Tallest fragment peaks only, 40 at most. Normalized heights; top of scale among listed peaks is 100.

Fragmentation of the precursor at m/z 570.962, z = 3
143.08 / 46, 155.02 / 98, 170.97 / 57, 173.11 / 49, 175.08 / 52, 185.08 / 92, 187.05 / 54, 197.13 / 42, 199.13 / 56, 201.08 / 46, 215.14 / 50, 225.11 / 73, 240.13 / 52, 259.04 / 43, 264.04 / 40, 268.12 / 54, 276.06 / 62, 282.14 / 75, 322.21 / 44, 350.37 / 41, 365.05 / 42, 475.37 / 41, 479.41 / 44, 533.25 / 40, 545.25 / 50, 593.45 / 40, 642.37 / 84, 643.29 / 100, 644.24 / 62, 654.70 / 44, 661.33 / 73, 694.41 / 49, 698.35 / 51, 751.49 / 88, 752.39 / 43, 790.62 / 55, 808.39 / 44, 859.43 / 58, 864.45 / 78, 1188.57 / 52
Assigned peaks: none
Best match: none found
Precursor neutral mass: 1709.864 Da

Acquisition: The sample was taken from Homo sapiens. Mass spectrometer: Orbitrap Fusion. Fragments were measured at unit resolution, so match them within 0.5 m/z.